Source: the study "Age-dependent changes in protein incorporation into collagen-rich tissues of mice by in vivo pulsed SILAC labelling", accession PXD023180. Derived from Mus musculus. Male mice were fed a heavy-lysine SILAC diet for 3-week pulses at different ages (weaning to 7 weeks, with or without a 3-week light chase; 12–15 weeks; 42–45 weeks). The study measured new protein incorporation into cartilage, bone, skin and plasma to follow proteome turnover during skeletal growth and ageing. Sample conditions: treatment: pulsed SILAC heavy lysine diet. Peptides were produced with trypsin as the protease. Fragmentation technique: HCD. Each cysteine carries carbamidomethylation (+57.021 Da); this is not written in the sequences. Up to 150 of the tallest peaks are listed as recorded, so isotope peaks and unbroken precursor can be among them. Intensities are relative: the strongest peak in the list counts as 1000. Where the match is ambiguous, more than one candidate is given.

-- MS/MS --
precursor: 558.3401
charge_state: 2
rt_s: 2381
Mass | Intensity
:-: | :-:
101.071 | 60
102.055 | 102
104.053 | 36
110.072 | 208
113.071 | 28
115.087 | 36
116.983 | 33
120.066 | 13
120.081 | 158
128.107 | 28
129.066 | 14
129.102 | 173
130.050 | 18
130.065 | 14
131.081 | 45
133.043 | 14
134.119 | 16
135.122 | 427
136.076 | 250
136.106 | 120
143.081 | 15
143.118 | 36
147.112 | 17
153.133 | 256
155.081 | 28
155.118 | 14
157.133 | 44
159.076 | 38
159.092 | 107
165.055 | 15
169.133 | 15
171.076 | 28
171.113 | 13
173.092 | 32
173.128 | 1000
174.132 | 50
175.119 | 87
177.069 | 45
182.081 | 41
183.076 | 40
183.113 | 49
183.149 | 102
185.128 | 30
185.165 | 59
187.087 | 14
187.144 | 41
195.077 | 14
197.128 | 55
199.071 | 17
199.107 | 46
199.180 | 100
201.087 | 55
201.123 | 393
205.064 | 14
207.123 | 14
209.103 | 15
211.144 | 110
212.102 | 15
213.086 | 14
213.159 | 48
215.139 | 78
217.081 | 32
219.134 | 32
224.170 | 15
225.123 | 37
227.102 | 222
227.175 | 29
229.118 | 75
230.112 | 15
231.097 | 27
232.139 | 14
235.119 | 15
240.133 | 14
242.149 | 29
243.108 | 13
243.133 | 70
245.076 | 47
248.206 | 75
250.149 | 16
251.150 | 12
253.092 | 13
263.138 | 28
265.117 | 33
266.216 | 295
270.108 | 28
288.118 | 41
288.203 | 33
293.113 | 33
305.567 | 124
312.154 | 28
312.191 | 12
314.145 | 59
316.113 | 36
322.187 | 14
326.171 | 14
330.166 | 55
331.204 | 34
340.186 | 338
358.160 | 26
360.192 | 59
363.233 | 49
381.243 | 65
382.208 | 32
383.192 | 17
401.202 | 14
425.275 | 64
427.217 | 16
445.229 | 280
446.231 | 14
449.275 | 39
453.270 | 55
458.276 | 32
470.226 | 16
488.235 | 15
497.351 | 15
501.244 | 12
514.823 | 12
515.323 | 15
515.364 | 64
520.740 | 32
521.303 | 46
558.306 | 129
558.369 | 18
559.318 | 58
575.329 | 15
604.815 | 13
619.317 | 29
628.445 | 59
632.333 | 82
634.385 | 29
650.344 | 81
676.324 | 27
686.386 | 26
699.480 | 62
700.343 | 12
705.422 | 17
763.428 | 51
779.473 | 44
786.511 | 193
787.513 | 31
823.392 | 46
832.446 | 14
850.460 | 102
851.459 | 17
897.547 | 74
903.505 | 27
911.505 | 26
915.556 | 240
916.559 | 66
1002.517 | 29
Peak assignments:
m/z 102.055: imm(E)
m/z 135.122: y1-H2O
m/z 136.106: y1-NH3
m/z 153.133: y1
m/z 173.128: a2
m/z 174.132: a2 isotope
m/z 183.113: b2-H2O
m/z 201.123: b2
m/z 248.206: y2-H2O
m/z 266.216: y2
m/z 270.108: internal ESA-H2O
m/z 288.118: internal ESA
m/z 312.154: b3-H2O
m/z 330.166: b3
m/z 363.233: y3-H2O
m/z 381.243: y3
m/z 401.202: internal LESA
m/z 449.275: y8-H2O^2+
m/z 458.276: y8^2+
m/z 470.226: b5-H2O
m/z 488.235: b5
m/z 497.351: y4-H2O
m/z 514.823: y9^2+
m/z 515.323: y9^2+ isotope
m/z 515.364: y4
m/z 628.445: y5
m/z 699.480: y6
m/z 786.511: y7
m/z 787.513: y7 isotope
m/z 832.446: b8-H2O
m/z 850.460: b8
m/z 851.459: b8 isotope
m/z 897.547: y8-H2O
m/z 915.556: y8
m/z 916.559: y8 isotope
Match: SLESALK[+6.0201]DLK[+6.0201]
Match confidence: almost certain, 99%
Other candidates: none
Mods: a heavy SILAC label on K7 and a heavy SILAC label on K10 | Elemental formula: C36[13C]12H86N12O17 | Mass error: +1.8 ppm | Explained intensity: 43% | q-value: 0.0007 | Species: Mus musculus | Neutral mass: 1114.666 Da | Residues whose order the peaks leave open: none